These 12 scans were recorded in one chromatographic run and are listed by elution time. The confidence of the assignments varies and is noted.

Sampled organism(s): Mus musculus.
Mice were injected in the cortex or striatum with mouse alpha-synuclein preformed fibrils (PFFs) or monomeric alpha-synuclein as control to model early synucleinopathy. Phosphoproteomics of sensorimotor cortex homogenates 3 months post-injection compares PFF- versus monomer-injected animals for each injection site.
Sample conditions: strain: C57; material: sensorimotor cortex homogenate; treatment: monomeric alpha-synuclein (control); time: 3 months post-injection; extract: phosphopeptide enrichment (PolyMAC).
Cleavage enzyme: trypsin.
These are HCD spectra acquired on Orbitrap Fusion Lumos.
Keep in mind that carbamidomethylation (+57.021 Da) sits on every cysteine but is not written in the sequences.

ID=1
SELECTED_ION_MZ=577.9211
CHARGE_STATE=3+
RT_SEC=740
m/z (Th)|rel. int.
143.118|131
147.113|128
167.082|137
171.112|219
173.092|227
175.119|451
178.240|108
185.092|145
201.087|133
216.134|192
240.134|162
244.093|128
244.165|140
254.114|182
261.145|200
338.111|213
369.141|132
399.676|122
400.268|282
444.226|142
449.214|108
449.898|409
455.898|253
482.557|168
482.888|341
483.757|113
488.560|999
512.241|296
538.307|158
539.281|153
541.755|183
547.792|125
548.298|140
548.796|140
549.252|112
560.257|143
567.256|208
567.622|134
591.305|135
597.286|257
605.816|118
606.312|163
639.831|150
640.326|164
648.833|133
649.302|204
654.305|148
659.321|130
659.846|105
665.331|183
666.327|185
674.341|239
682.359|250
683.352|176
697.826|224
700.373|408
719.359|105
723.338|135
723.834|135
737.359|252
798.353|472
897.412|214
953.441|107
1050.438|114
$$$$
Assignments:
| m/z | ion |
|---|---|
| 175.119 | y1 +R |
| 400.268 | y3 +PK |
| 654.305 | y5 +SS[Phospho] |
| 798.353 | y7 +GS |
| 399.676 | y7^2+ |
| 897.412 | y8 +V |
| 449.214 | y8^2+ |
| 541.755 | y10^2+ +GQ |
| 649.302 | y12^2+ +SQ |
| 697.826 | y13^2+ +P |
| 171.112 | b2 +VA |
| 338.111 | b3 +S[Phospho] |
| 549.252 | y4-18 |
| 700.373 | y7-98 |
| 648.833 | y13-98^2+ |
| 240.134 | b3-98 |
| 737.359 | b8-98 |
| 143.118 | a2 |
Candidate peptides:
- VAS[Phospho]PSQGQVGSSS[Phospho]PKR - strong, 85%
- VAS[Phospho]PSQGQVGSS[Phospho]SPKR - very weak, 10%
The peaks do not settle the modification site.
Mods: phosphorylation on S3 and phosphorylation on S13
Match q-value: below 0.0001
Protein match: Plakophilin-4 (Pkp4, Q68FH0)

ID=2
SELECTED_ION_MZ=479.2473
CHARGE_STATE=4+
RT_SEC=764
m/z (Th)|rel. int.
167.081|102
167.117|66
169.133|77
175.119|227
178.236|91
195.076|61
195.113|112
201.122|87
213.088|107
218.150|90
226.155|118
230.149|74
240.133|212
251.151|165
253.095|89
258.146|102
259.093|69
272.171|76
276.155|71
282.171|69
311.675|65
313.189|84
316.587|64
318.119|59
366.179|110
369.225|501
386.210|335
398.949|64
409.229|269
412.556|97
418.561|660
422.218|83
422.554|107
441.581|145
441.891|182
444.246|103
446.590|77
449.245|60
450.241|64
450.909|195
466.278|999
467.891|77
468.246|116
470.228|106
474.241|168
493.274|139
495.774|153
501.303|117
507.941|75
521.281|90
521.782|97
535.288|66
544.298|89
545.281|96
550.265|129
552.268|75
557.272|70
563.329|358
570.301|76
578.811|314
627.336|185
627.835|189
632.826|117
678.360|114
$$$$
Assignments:
| m/z | ion |
|---|---|
| 175.119 | y1 +R |
| 272.171 | y2 +P |
| 369.225 | y3 +P |
| 466.278 | y4 +P |
| 563.329 | y5 +P |
| 282.171 | y5^2+ |
| 550.265 | b4 |
| 678.360 | b5 +K |
| 495.774 | b8^2+ +PSK |
| 449.245 | y4-17 |
| 578.811 | b10-98^2+ |
| 627.336 | b11-98^2+ |
| 313.189 | internal-KPS |
| 627.835 | b11-98^2+ M+1 |
Candidate peptides:
- YRTEKPSKS[Phospho]PPPPPPR - strong, 95%
Mods: phosphorylation on S9
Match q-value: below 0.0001
Protein match: SRC kinase signaling inhibitor 1 (Srcin1, Q9QWI6)

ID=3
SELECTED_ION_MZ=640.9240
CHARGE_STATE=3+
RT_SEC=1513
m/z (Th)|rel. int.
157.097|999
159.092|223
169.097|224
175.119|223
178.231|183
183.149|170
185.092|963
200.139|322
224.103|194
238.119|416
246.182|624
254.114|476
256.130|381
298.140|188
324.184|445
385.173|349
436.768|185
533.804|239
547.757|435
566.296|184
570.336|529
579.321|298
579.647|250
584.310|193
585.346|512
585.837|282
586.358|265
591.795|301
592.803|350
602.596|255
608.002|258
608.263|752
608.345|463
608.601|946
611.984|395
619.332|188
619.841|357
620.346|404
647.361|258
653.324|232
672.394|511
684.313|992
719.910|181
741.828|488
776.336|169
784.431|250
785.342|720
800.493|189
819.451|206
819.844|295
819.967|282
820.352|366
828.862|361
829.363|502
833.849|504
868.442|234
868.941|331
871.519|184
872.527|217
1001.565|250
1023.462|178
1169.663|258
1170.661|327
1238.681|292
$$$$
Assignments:
| m/z | ion |
|---|---|
| 175.119 | y1 +R |
| 647.361 | y6 |
| 324.184 | y6^2+ |
| 547.757 | y10^2+ |
| 684.313 | y12^2+ +SW |
| 741.828 | y13^2+ +D |
| 785.342 | y14^2+ +S |
| 828.862 | y15^2+ +S |
| 776.336 | y14-18^2+ |
| 820.352 | y15-17^2+ |
| 254.114 | b3-98 |
| 608.263 | p-98^3+ |
| 159.092 | imm W |
| 608.601 | p-98^3+ M+1 |
| 829.363 | y15^2+ M+1 |
Candidate peptides:
- S[Phospho]PSSDSWTCADASTGRR - weak, 60%
- SPS[Phospho]SDSWTCADASTGRR - very weak, 20%
- SPSS[Phospho]DSWTCADASTGRR - very weak, 5%
The peaks do not settle the modification site.
Protein match: ADP-ribosylation factor GTPase-activating protein 1 (Arfgap1, Q9EPJ9)

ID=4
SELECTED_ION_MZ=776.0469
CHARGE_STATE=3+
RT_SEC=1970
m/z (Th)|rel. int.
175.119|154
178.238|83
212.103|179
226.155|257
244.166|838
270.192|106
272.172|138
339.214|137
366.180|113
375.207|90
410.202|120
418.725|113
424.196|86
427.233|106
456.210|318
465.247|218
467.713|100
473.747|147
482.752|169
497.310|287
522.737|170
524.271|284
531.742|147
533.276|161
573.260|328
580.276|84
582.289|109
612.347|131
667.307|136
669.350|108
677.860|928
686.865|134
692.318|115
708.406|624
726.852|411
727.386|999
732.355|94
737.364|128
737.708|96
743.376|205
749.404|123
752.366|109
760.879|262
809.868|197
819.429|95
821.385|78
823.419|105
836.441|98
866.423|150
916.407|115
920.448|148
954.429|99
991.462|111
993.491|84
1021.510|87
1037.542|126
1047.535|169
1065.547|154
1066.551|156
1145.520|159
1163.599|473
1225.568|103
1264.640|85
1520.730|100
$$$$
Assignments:
| m/z | ion |
|---|---|
| 244.166 | y2 +PK |
| 497.310 | y5 +PGV |
| 708.406 | y7 +PN |
| 823.419 | y8 +D |
| 1066.551 | y11 +GSV |
| 1163.599 | y12 +P |
| 1264.640 | y13 +T |
| 270.192 | b2 +RL |
| 424.196 | b7^2+ |
| 467.713 | b8^2+ +S |
| 531.742 | b9^2+ +Q |
| 752.366 | b14^2+ |
| 809.868 | b15^2+ +D |
| 226.155 | y2-18 |
| 339.214 | b3-98 |
| 612.347 | b6-98 |
| 692.318 | b6-18 |
| 749.404 | b7-98 |
| 375.207 | b7-98^2+ |
| 836.441 | b8-98 |
| 916.407 | b8-18 |
| 418.725 | b8-98^2+ |
| 482.752 | b9-98^2+ |
| 522.737 | b9-18^2+ |
| 1065.547 | b10-98 |
| 1145.520 | b10-18 |
| 533.276 | b10-98^2+ |
| 573.260 | b10-18^2+ |
| 1520.730 | b15-98 |
| 760.879 | b15-98^2+ |
| 866.423 | b17-98^2+ |
| 743.376 | p-98^3+ |
| 212.103 | internal-PN |
| 366.180 | internal-PNPG |
| 456.210 | internal-PGSVD |
| 465.247 | internal-PNPGV |
Candidate peptides:
- RLS[Phospho]SVSHSQTPGSVDPNPGVPK - weak, 55%
- RLSS[Phospho]VSHSQTPGSVDPNPGVPK - very weak, 25%
- RLSSVS[Phospho]HSQTPGSVDPNPGVPK - very weak, 15%
The peaks do not settle the modification site.
Protein match: G-protein coupled receptor 165 (Gpr165, Q3V3A3)

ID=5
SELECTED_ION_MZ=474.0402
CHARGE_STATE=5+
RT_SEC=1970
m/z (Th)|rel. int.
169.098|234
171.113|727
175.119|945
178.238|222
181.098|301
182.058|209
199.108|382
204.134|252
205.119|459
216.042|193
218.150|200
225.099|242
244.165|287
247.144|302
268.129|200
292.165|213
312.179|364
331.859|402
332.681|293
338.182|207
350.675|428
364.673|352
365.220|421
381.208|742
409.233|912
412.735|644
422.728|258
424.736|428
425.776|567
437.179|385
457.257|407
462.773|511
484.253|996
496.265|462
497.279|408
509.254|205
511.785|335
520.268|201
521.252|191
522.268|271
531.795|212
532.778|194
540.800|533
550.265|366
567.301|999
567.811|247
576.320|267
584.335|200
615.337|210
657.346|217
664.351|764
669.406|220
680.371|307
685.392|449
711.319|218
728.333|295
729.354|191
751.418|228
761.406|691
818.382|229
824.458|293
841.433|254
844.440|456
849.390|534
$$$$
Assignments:
| m/z | ion |
|---|---|
| 175.119 | y1 +R |
| 312.179 | y2 +H |
| 409.233 | y3 +P |
| 205.119 | y3^2+ |
| 496.265 | y4 +S |
| 567.301 | y5 +A |
| 664.351 | y6 +P |
| 332.681 | y6^2+ |
| 761.406 | y7 +P |
| 381.208 | y7^2+ |
| 509.254 | y14^3+ |
| 292.165 | b2 +KY |
| 728.333 | b6 |
| 364.673 | b6^2+ |
| 841.433 | b7 +L |
| 520.268 | b9^2+ +PT |
| 550.265 | y5-17 |
| 844.440 | y8-98 |
| 422.728 | y8-98^2+ |
| 615.337 | y12-98^2+ |
| 711.319 | b6-17 |
| 567.811 | b10-18^2+ |
| 169.098 | internal-PA |
| 171.113 | internal-LG |
| 181.098 | internal-PT-18 |
| 199.108 | internal-PT |
| 225.099 | internal-SH |
| 338.182 | internal-SHL |
| 437.179 | internal-PDSH |
Candidate peptides:
- KYPDSHLPTLGSKT[Phospho]PPASPHR - strong, 95%
Mods: phosphorylation on T14

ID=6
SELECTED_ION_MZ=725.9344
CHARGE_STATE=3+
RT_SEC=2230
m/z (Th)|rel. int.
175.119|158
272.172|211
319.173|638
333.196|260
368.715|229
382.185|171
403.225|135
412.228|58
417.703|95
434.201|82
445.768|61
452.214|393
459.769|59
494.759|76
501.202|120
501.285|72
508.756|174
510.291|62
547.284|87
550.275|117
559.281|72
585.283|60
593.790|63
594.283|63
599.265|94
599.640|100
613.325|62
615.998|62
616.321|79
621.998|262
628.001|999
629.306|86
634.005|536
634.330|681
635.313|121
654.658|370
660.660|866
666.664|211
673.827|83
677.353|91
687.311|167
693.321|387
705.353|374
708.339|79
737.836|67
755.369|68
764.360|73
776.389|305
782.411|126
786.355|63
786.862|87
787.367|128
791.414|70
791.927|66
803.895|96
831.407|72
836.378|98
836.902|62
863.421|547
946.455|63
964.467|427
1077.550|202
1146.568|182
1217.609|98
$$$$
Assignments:
| m/z | ion |
|---|---|
| 175.119 | y1 +R |
| 272.172 | y2 +P |
| 635.313 | y5 +FSE |
| 764.360 | y6 +E |
Candidate peptides:
- ESYSDSM[Oxidation]HSY[Phospho]EEFSEPR - weak, 50%
- ESY[Phospho]SDSM[Oxidation]HSYEEFSEPR - very weak, 20%
- ESYS[Phospho]DSM[Oxidation]HSYEEFSEPR - very weak, 5%
- ES[Phospho]YSDSM[Oxidation]HSYEEFSEPR - very weak, 5%
The peaks do not settle the modification site.
Protein match: Protein unc-13 homolog A (Unc13a, Q4KUS2)

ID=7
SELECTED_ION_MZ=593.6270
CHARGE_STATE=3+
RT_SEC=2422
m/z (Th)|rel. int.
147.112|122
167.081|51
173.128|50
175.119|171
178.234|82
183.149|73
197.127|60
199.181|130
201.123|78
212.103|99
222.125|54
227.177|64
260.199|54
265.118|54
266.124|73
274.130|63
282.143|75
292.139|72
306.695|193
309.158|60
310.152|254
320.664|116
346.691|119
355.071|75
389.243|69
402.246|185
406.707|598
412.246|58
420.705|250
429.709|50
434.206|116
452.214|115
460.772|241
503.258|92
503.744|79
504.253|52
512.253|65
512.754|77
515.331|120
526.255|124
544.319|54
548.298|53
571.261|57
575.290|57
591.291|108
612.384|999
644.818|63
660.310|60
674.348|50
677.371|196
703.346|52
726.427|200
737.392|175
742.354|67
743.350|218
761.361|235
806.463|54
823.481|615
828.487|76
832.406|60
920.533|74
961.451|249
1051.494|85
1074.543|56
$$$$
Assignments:
| m/z | ion |
|---|---|
| 175.119 | y1 +R |
| 402.246 | y3 +LN |
| 515.331 | y4 +L |
| 612.384 | y5 +P |
| 306.695 | y5^2+ |
| 726.427 | y6 +N |
| 823.481 | y7 +P |
| 412.246 | y7^2+ |
| 920.533 | y8 +P |
| 460.772 | y8^2+ |
| 310.152 | b3 +ATH |
| 504.253 | b5 +PP |
| 591.291 | b6 +S |
| 806.463 | y7-17 |
| 292.139 | b3-18 |
| 660.310 | b7-98 |
| 761.361 | b8-98 |
| 429.709 | b9-98^2+ |
| 199.181 | internal-LL-28 |
| 212.103 | internal-PN |
| 227.177 | internal-LL |
| 282.143 | internal-PPS |
| 309.158 | internal-PPN |
Candidate peptides:
- ATHPPSS[Phospho]TPPNPLLNR - weak, 45%
- ATHPPSST[Phospho]PPNPLLNR - weak, 45%
- ATHPPS[Phospho]STPPNPLLNR - very weak, 5%
The peaks do not settle the modification site.
Protein match: Voltage-dependent L-type calcium channel subunit beta-1 (Cacnb1, Q8R3Z5)

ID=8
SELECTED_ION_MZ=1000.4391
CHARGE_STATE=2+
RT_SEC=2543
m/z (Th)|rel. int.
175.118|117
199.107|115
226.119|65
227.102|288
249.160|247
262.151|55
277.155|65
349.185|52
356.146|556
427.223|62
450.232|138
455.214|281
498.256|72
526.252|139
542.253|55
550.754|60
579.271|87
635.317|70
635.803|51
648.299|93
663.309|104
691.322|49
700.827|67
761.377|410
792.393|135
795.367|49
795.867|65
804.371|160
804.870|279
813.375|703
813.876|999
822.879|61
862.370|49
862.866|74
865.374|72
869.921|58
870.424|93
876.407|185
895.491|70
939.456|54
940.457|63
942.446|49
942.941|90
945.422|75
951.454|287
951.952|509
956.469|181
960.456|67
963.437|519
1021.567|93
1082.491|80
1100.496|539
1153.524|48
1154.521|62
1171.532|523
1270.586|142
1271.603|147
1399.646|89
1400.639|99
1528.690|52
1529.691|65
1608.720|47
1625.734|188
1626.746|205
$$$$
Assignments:
| m/z | ion |
|---|---|
| 175.118 | y1 +R |
| 262.151 | y2 +S |
| 349.185 | y3 +S |
| 450.232 | y4 +T |
| 579.271 | y5 +E |
| 862.370 | y15^2+ |
| 277.155 | b2 +YL |
| 939.456 | b8 |
| 648.299 | y6-98 |
| 761.377 | y7-98 |
| 876.407 | y8-98 |
| 963.437 | y9-98 |
| 1100.496 | y10-98 |
| 550.754 | y10-98^2+ |
| 1171.532 | y11-98 |
| 1270.586 | y12-98 |
| 635.803 | y12-98^2+ |
| 1399.646 | y13-98 |
| 1528.690 | y14-98 |
| 1625.734 | y15-98 |
| 813.375 | y15-98^2+ |
| 869.921 | y16-98^2+ |
| 249.160 | a2 |
| 951.454 | p-98^2+ |
| 199.107 | internal-PE-28 |
| 227.102 | internal-PE |
| 356.146 | internal-PEE |
| 455.214 | internal-PEEV |
| 526.252 | internal-PEEVA |
| 663.309 | internal-PEEVAH |
| 813.876 | y15-98^2+ M+1 |
| 862.866 | y15^2+ M+1 |
| 870.424 | y16-98^2+ M+1 |
| 940.457 | b8 M+1 |
| 951.952 | p-98^2+ M+1 |
| 1400.639 | y13-98 M+1 |
| 1529.691 | y14-98 M+1 |
| 1626.746 | y15-98 M+1 |
Candidate peptides:
- YLPEEVAHSDIS[Phospho]ETSSR - very strong, 99%
Mods: phosphorylation on S12
Protein match: Glutamate receptor ionotropic, NMDA 2A (Grin2a, P35436)

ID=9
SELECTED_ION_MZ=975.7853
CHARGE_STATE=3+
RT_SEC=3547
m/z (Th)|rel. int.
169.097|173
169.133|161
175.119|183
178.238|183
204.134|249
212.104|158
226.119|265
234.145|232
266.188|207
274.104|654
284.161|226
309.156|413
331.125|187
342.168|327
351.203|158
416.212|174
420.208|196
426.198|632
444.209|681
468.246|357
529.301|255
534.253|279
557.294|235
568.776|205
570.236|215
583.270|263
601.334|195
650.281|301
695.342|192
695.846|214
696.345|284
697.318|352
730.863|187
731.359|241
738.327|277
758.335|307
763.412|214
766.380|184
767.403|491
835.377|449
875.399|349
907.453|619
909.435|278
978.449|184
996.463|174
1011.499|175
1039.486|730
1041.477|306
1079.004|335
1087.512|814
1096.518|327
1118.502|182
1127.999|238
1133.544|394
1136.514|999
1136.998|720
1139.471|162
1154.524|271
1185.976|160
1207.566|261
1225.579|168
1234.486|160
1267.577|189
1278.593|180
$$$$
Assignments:
| m/z | ion |
|---|---|
| 234.145 | y2 +SK |
| 468.246 | y4 +SF |
| 583.270 | y5 +D |
| 696.345 | y6 +L |
| 875.399 | y26^3+ |
| 763.412 | b7 |
| 1039.486 | b9 +M[Oxidation]E |
| 568.776 | b10^2+ +P |
| 695.342 | b13^2+ +PVG |
| 730.863 | b14^2+ +A |
| 766.380 | b15^2+ +A |
| 909.435 | y9-98 |
| 996.463 | y10-98 |
| 1154.524 | y12-98 |
| 1234.486 | y12-18 |
| 1225.579 | y13-98 |
| 284.161 | b3-18 |
| 907.453 | b19-18^2+ |
| 351.203 | internal-PPVG |
| 738.327 | internal-PQHVM[Oxidation]E |
| 695.846 | b13^2+ M+1 |
| 731.359 | b14^2+ M+1 |
Candidate peptides:
- TSLPQHVM[Oxidation]EPPVGAAAAGTSGS[Phospho]SLDSFSK - weak, 45%
- TSLPQHVM[Oxidation]EPPVGAAAAGTSGSS[Phospho]LDSFSK - very weak, 35%
- TSLPQHVM[Oxidation]EPPVGAAAAGTS[Phospho]GSSLDSFSK - very weak, 15%
The peaks do not settle the modification site.
Protein match: Proline-rich transmembrane protein 3 (Prrt3, Q6PE13)

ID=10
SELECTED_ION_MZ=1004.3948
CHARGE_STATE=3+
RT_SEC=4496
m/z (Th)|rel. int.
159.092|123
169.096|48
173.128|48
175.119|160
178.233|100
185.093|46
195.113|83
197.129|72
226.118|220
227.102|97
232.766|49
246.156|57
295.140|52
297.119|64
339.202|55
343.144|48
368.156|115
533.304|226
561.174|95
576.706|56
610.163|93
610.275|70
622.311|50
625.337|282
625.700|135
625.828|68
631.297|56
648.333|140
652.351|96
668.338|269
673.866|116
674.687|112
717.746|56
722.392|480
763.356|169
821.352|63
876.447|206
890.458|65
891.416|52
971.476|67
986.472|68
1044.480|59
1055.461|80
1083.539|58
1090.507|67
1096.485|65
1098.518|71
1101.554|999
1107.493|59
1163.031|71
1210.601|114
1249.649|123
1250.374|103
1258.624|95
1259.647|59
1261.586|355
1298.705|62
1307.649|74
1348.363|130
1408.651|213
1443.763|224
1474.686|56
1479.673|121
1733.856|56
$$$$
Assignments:
| m/z | ion |
|---|---|
| 175.119 | y1 +R |
| 246.156 | y2 +A |
| 533.304 | y5 +STV |
| 648.333 | y6 +D |
| 763.356 | y7 +D |
| 876.447 | y8 +L |
| 1101.554 | y10 +PQ |
| 1261.586 | y11 +C |
| 631.297 | y11^2+ |
| 1408.651 | y12 +F |
| 610.163 | b10^2+ |
| 1348.363 | b11 +E |
| 674.687 | b11^2+ |
| 1083.539 | y10-18 |
| 561.174 | b10-98^2+ |
| 1250.374 | b11-98 |
| 625.700 | b11-98^2+ |
| 226.118 | internal-PQ |
| 339.202 | internal-PQL |
Candidate peptides:
- ATDS[Phospho]HS[Phospho]DSEEELAAFCPQLDDSTVAR - very weak, 20%
- ATDS[Phospho]HSDS[Phospho]EEELAAFCPQLDDSTVAR - very weak, 15%
- ATDSHS[Phospho]DS[Phospho]EEELAAFCPQLDDSTVAR - very weak, 15%
- AT[Phospho]DSHS[Phospho]DSEEELAAFCPQLDDSTVAR - very weak, 15%
The peaks do not settle the modification site.

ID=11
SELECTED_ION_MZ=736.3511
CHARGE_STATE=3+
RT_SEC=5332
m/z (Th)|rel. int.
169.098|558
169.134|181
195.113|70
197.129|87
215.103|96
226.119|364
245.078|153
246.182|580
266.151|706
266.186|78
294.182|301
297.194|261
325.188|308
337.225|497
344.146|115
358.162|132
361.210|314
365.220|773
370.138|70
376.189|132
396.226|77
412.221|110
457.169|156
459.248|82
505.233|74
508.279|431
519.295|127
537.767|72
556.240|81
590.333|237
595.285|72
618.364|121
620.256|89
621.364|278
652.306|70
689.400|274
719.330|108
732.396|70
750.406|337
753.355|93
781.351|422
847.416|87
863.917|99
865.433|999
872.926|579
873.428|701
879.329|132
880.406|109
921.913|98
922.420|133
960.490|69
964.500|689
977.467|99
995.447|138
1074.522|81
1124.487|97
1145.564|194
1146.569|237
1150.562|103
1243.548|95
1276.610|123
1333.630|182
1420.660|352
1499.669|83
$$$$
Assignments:
| m/z | ion |
|---|---|
| 246.182 | y2 +VK |
| 361.210 | y3 +D |
| 508.279 | y4 +F |
| 621.364 | y5 +L |
| 750.406 | y6 +E |
| 865.433 | y7 +D |
| 964.500 | y8 +V |
| 1150.562 | y10 +GE |
| 921.913 | y18^2+ |
| 169.098 | b2 +AP |
| 266.151 | b3 +P |
| 365.220 | b4 +V |
| 519.295 | b6 +PG |
| 590.333 | b7 +A |
| 689.400 | b8 +V |
| 1243.548 | b14 |
| 732.396 | y6-18 |
| 847.416 | y7-18 |
| 1276.610 | y12-98 |
| 1333.630 | y13-98 |
| 1420.660 | y14-98 |
| 872.926 | y18-98^2+ |
| 1145.564 | b14-98 |
| 337.225 | a4 |
| 169.134 | internal-PV-28 |
| 195.113 | internal-PP |
| 197.129 | internal-PV |
| 215.103 | internal-VD |
| 226.119 | internal-PGA |
| 245.078 | internal-DE |
| 294.182 | internal-PPV |
| 325.188 | internal-VPGA |
| 344.146 | internal-EVD |
| 358.162 | internal-DEL |
| 376.189 | internal-LFD |
| 412.221 | internal-PGAVS |
| 505.233 | internal-DELF |
| 873.428 | y18-98^2+ M+1 |
| 922.420 | y18^2+ M+1 |
| 1146.569 | b14-98 M+1 |
Candidate peptides:
- APPVPGAVSGGS[Phospho]GEVDELFDVK - strong, 95%
- APPVPGAVS[Phospho]GGSGEVDELFDVK - very weak, 5%
The peaks do not settle the modification site.
Mods: phosphorylation on S12
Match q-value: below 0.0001
Protein match: Coatomer subunit epsilon (Cope, O89079)

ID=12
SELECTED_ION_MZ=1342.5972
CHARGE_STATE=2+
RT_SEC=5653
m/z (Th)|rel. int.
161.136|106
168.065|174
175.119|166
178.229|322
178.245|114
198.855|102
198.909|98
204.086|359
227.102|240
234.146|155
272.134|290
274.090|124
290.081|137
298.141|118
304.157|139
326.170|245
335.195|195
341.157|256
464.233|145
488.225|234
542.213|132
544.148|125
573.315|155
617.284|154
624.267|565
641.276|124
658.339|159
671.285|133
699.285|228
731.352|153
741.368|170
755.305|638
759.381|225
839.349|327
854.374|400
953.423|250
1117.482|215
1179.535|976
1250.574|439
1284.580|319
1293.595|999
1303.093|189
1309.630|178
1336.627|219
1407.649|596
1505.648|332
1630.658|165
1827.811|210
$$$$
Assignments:
| m/z | ion |
|---|---|
| 234.146 | y2 +SK |
| 335.195 | y3 +T |
| 464.233 | y4 +E |
| 624.267 | y5 +C |
| 755.305 | y6 +M |
| 854.374 | y7 +V |
| 1179.535 | y10 +PEV |
| 1250.574 | y11 +A |
| 1827.811 | y15 |
| 272.134 | b2 +RD |
| 699.285 | b5 +S[Phospho]FI |
| 1117.482 | b9 |
| 1505.648 | b12 +WMA |
| 617.284 | y11-17^2+ |
| 341.157 | b3-98 |
| 488.225 | b4-98 |
| 658.339 | b6-98 |
| 759.381 | b7-98 |
| 839.349 | b7-18 |
| 1336.627 | b11-98 |
| 1407.649 | b12-98 |
| 1293.595 | p-98^2+ |
| 227.102 | internal-PE |
| 290.081 | internal-CE |
| 298.141 | internal-APE |
| 326.170 | internal-PEV |
Candidate peptides:
- RDS[Phospho]FIGTPYWMAPEVVMCETSK - strong, 90%
Mods: phosphorylation on S3
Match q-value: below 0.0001
Protein match: STE20-like serine/threonine-protein kinase (Slk, O54988)